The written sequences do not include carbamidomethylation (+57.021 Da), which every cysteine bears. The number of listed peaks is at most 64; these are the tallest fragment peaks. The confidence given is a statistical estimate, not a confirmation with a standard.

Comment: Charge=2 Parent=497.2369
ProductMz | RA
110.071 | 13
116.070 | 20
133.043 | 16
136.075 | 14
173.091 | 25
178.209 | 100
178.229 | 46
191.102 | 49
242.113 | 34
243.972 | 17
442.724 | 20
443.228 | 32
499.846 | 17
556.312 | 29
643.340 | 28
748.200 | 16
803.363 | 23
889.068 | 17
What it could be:
1. K[GG]EALSCTA	99%
Modifications: a diglycine remnant of ubiquitin on K1
Calculated monoisotopic mass: 992.4597 Da
Intensity explained: 39%
Cleavages seen: 4 of 7
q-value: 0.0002
Protein: Inactive hydroxysteroid dehydrogenase-like protein 1 (HSDL1, Q3SXM5)
Location: 323-330
Taxon: Homo sapiens
Order not fixed by the main ion series: K1-A3, T7-A8
Fragment assignments: 191.102 is y2; 443.228 is b3; 556.312 is b4; 643.340 is b5; 803.363 is b6; 173.091 is y2-H2O; 133.043 is imm. C(cam)

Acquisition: The specimen is from Homo sapiens. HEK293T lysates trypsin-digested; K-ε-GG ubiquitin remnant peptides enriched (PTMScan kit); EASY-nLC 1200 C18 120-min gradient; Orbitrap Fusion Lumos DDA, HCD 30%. Sample details: strain: HEK293T; material: cells; genotype: mysterin RING finger mutant (H4014N) overexpression; extract: K-ε-GG ubiquitin remnant peptide enrichment. Enzymatic digestion was performed using trypsin. MS/MS on Orbitrap Fusion Lumos, fragmentation by HCD.